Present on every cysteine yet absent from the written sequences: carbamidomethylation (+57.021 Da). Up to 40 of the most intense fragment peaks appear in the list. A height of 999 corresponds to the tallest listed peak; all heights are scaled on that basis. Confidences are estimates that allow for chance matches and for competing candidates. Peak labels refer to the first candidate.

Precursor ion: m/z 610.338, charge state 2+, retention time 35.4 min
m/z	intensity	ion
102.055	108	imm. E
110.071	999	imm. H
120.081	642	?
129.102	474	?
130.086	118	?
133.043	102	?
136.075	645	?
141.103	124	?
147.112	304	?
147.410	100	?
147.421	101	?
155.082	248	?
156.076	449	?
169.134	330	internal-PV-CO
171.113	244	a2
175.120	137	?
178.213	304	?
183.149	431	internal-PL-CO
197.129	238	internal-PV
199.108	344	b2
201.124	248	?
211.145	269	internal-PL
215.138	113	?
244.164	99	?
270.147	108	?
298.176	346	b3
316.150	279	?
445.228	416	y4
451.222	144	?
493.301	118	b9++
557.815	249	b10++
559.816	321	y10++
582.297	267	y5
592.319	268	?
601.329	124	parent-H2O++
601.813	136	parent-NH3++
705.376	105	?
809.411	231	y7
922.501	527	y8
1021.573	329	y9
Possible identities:
1. TPVLQVHPLES [99%]
Elemental formula: C55H90N14O17 | Monoisotopic mass: 1218.6608 Da | Matched intensity: 54% | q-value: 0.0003 | Precursor neutral mass: 1218.661 Da | Peptide ends: one end was not made by the enzyme | Order not fixed by the main ion series: Q5-V6, P8-L9

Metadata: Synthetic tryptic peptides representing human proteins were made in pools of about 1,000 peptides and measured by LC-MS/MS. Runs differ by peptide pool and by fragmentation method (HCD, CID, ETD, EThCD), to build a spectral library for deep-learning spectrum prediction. Sample details: run type: standard; material: synthetic tryptic peptide pool. Fragment spectra were generated by HCD and measured on Orbitrap Fusion ETD. No biological sample was used; the peptides were synthesised.